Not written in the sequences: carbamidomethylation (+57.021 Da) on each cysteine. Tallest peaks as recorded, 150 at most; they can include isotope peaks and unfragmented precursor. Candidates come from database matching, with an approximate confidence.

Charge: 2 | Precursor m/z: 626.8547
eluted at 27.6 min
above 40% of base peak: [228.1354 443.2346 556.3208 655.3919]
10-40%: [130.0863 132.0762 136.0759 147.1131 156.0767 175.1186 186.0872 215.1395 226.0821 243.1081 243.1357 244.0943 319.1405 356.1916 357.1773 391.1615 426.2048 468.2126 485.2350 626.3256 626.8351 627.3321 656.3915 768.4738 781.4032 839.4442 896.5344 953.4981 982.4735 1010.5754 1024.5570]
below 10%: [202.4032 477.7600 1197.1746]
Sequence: LENQIVLPNGR (0.99)
Modifications: none | Formula: C54H93N17O17 | Monoisotopic mass: 1251.6935 Da | Error: +1.0 ppm | Matched intensity: 61% | Bond coverage: 7 of 10 | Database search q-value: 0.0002 | Neutral mass: 1251.695 Da
Ion assignments:
175.1186: y1
215.1395: a2
226.0821: internal EN-H2O
243.1081: internal NQ
243.1357: b2
244.0943: internal EN
356.1916: internal NQI
357.1773: b3
426.2048: y4-NH3
443.2346: y4
468.2126: b4-NH3
485.2350: b4
556.3208: y5
655.3919: y6
656.3915: y6 isotope
768.4738: y7
896.5344: y8
1010.5754: y9

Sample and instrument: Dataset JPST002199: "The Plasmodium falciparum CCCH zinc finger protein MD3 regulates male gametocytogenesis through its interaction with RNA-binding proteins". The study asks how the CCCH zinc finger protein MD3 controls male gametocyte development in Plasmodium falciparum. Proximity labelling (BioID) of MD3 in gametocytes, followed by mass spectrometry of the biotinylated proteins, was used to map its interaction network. Sample conditions: organism: Plasmodium falciparum. The enzyme used for digestion was trypsin. Fragmentation: HCD.